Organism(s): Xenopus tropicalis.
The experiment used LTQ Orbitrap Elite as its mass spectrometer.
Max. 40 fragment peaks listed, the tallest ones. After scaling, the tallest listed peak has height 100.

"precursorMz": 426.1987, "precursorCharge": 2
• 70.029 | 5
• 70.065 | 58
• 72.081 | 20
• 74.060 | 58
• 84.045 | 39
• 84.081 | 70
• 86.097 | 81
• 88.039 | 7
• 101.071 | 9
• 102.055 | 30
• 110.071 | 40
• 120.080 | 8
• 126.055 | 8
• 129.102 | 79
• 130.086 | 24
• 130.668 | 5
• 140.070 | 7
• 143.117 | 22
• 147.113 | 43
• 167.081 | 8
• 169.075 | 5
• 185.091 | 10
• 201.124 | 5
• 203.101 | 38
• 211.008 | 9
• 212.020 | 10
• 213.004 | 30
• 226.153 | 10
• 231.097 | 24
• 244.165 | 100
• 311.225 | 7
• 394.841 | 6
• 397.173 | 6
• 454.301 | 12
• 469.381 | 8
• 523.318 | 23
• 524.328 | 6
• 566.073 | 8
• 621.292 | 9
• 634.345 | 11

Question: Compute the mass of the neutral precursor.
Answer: The calculation (m/z − 1.00728) × 2 returns 850.383 Da.

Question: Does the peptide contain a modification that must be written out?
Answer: Yes. Modification entry: phosphorylation on S3.

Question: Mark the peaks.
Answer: immonium P at 70.07 | a1 at 74.06 | immonium E-H2O at 84.05 | immonium K-NH3 at 84.08 | immonium L/I at 86.10 | immonium E at 102.06 | y1-H2O at 129.10 | y1-NH3 at 130.09 | y1 at 147.11 | a2 at 203.10 | y2-H2O at 226.15 | b2 at 231.10 | y2 at 244.17 | b4-H3PO4 at 397.17 | y4 at 454.30 | y5-H3PO4 at 523.32 | y5-H3PO4 13C at 524.33

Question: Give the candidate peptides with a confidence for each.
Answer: TES(ph)PLPK
Match probability: 99%